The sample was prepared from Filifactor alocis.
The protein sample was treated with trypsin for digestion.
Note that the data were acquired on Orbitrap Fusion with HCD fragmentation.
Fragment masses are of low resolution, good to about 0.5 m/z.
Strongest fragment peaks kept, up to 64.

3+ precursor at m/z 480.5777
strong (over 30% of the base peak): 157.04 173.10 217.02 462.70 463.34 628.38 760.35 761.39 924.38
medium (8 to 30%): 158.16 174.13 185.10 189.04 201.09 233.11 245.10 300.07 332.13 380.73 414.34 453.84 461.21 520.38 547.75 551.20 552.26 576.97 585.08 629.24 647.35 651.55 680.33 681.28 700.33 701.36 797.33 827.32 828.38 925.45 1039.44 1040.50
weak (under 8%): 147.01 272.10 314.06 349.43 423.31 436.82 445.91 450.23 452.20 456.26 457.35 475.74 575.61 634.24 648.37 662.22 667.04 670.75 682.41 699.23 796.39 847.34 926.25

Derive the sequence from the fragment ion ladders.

The neutral mass calculated from the precursor m/z 480.5777 and charge 3+ is 1438.711 Da.

Stepping through the y ions from the C-terminus, beginning from water plus a proton (19.018):
y1 147.01: +127.99 = K/Q
y3 450.23: +303.22 = a gap consistent with F + R, or M(+15.99) + R
y4 551.20: +100.97 = T
y5 680.33: +129.13 = E
y6 827.32: +146.99 = F
y7 924.38: +97.06 = P
y8 1039.44: +115.06 = D
Beyond the last y ion, up to the whole peptide (MH+): 400.28 = an unresolved gap

b series, read from the N-terminus, beginning at a proton (1.007):
b2 185.10: +184.09 = a gap consistent with A + L/I, or P + S
b3 272.10: +87.00 = S
b ion 760.35: +488.25 = an unresolved gap

Joining the ladders at b 272.10 and y 1039.44: 129.19 = E

Sequence with mass gaps: <184.09>SEDPFET<303.22>(K/Q).

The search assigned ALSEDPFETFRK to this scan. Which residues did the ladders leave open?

184.09 = AL (calculated 184.121)
303.22 = FR (calculated 303.170)
The peptide's calculated mass is 1438.709 Da.

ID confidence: very strong, 99%
Fragment matches:
  147.01 y1 +K
  450.23 y3 +FR
  551.20 y4 +T
  680.33 y5 +E
  827.32 y6 +F
  414.34 y6^2+
  924.38 y7 +P
  462.70 y7^2+
  1039.44 y8 +D
  520.38 y8^2+
  585.08 y9^2+ +E
  628.38 y10^2+ +S
  185.10 b2 +AL
  272.10 b3 +S
  760.35 b7
  380.73 b7^2+
  647.35 b11^2+
  662.22 y5-18
  453.84 y7-18^2+
  157.04 a2
  681.28 y5 iso1
  761.39 b7 iso1
  925.45 y7 iso1
  1040.50 y8 iso1